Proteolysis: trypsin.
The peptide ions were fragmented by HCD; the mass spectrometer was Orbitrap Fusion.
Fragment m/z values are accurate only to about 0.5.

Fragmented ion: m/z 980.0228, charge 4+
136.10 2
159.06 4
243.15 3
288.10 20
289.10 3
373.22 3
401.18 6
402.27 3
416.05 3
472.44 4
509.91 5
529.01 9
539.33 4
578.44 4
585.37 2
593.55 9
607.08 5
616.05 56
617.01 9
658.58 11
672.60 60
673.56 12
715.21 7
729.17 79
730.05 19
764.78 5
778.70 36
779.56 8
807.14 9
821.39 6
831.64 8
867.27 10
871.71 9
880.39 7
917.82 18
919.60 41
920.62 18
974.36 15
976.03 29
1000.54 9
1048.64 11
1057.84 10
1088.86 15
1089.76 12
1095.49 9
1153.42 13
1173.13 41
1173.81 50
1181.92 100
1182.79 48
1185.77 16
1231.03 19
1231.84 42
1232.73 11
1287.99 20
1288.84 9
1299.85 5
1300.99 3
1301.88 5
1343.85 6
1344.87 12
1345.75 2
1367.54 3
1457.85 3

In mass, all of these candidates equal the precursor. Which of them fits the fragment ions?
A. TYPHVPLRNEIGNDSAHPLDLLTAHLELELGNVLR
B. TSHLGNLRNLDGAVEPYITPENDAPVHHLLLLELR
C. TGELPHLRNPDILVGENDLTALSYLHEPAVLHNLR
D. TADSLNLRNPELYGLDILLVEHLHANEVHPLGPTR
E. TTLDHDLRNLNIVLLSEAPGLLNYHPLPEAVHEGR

The answer is TGELPHLRNPDILVGENDLTALSYLHEPAVLHNLR, option C. Matched b and y ions stand at 6 for A, 4 for B, 30 for C, 5 for D and 5 for E.

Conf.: very high
Assignments: 539.33 = y4 | 919.60 = y8 | 1048.64 = y9 | 1185.77 = y10 | 593.55 = y10++ | 831.64 = y14++ | 867.27 = y15++ | 917.82 = y16++ | 974.36 = y17++ | 1088.86 = y19++ | 1153.42 = y20++ | 1181.92 = y21++ | 1231.03 = y22++ | 821.39 = y22+++ | 1287.99 = y23++ | 159.06 = b2 | 401.18 = b4 | 509.91 = b9++ | 616.05 = b11++ | 1343.85 = b12 | 672.60 = b12++ | 778.70 = b14++ | 807.14 = b15++ | 871.71 = b16++ | 373.22 = a4 | 288.10 = b3 or y2 | 729.17 = b13++ or b20+++ | 1000.54 = b9-H2O or b27+++ | 136.10 = immonium Y | 920.62 = y8 isotope